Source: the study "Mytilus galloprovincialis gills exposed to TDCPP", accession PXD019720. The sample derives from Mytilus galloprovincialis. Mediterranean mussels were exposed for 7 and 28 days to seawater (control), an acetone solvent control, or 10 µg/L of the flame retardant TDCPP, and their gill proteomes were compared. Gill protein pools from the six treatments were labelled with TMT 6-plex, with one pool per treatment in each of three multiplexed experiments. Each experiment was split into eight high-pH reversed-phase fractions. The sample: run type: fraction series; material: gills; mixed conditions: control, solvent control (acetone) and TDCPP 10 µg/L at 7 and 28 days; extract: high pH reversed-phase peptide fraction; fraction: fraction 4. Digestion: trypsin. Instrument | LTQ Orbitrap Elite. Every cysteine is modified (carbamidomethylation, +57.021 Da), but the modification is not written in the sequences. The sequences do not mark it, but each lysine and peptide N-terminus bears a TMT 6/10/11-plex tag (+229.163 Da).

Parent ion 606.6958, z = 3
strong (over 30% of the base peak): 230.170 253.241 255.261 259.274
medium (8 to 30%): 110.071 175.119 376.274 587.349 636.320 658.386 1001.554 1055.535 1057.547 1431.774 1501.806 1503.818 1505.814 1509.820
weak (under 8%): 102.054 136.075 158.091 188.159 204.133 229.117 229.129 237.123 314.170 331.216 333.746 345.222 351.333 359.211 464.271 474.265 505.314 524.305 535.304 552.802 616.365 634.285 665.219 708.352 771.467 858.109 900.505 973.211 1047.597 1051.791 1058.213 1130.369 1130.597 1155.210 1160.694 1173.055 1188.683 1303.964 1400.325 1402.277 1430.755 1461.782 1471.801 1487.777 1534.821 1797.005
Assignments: 230.170 cleaved tag; 175.119 y1; 1001.554 y9; 658.386 y6; 587.349 y5; 1130.597 y10; 771.467 y7; 474.265 y4; 900.505 y8; 616.365 b7++; 1047.597 b5; 345.222 y3; 102.054 Imm-E; 158.091 y1-NH3; 229.129 y2-NH3; 331.216 b1; 1160.694 b6; 524.305 b5++
Assignment: TKETEIAIEVAR
Posterior probability: 99%
Alternative assignments: none found
Modified residues: only the fixed ones; Formula: C74[13C]8H142N18[15N]2O25; Calculated mass: 1817.0664 Da; Error: -0.5 ppm; Intensity explained: 23%; Protein's organism: Mytilus galloprovincialis; Precursor neutral mass: 1817.066 Da; Order taken from the database: V10-A11